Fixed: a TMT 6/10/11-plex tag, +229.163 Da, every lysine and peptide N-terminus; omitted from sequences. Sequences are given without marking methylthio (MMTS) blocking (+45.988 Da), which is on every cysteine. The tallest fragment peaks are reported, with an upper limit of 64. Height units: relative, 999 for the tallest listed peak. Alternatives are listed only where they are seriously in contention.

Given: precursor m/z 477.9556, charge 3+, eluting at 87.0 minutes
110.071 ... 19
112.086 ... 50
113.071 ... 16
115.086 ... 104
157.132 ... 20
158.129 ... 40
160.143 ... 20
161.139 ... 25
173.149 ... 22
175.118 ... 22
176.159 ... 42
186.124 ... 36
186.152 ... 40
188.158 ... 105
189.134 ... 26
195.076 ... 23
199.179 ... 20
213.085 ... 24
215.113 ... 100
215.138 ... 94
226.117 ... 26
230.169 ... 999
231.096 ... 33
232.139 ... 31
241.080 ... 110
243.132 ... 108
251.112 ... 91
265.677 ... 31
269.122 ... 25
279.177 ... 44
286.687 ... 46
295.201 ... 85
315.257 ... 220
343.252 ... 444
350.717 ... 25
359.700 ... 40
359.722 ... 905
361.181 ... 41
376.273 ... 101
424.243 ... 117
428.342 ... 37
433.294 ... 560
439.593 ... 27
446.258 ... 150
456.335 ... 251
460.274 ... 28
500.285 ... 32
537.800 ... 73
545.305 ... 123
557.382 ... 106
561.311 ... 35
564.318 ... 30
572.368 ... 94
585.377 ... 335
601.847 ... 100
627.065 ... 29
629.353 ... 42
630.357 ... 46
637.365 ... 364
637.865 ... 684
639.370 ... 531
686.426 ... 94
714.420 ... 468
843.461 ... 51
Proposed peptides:
#1 LLEEERGK (0.50)
#2 ILEEERGK (0.50)
Peak assignments, taking the likeliest candidate: imm R-NH3 112.086, LE-CO internal 215.138, whole tag 230.169, LE internal 243.132, y3-NH3++ 286.687, y3++ 295.201, a1 315.257, b1 343.252, y4-H2O++ 350.717, y4++ 359.722, y1 376.273, y5++ 424.243, a2 428.342, y2 433.294, b2 456.335, b6++ 500.285, y7++ 545.305, a3 557.382, y3-NH3 572.368, b3 585.377, a4 686.426, b4 714.420, b5 843.461

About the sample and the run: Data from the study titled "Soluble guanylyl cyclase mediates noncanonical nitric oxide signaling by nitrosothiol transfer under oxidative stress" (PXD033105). Organisms in this study: Mus musculus and Rattus norvegicus. The study asks how soluble guanylyl cyclase (GC1) alpha subunit transfers nitrosothiols to other proteins (transnitrosation) under oxidative stress, including to oxidized thioredoxin 1 and RhoA. Cysteine S-nitrosation targets were identified by TMT-labelled quantitative proteomics with biotin-switch enrichment of modified peptides. The proteins had been digested by trypsin. Mass spectrometer: Q Exactive HF.